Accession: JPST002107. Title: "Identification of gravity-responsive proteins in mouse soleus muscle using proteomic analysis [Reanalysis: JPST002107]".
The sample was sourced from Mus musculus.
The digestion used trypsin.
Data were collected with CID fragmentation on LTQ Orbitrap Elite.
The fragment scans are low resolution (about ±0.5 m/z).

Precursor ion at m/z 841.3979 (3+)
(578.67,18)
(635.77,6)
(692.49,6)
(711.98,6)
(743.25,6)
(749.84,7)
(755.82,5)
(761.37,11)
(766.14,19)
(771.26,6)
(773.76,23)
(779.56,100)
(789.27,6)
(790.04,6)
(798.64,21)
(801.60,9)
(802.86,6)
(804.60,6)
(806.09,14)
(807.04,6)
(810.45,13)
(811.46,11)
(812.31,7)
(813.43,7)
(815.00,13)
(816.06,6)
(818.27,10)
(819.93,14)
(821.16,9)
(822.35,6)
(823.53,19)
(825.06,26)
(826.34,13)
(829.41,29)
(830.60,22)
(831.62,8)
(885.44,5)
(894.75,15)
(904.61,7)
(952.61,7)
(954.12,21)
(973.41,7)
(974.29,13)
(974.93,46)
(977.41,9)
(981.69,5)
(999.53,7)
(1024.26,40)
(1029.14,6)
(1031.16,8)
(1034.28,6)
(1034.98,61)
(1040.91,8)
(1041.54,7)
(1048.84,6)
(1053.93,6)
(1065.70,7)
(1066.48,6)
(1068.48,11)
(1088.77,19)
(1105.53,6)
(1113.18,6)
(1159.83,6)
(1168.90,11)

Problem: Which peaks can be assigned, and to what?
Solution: 999.53 = y8; 692.49 = y11(2+); 766.14 = y12(2+); 894.75 = y14(2+); 1024.26 = y16(2+); 1088.77 = y17(2+); 1168.90 = y18(2+); 779.56 = y18(3+)

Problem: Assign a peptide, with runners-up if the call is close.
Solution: ADC(cam)EVC(cam)KEFLDRFYNSLLSR 99%

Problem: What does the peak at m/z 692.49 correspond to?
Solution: What appears at m/z 692.49 is y11(2+), namely the last 11 residues (LDRFYNSLLSR), charge 2+.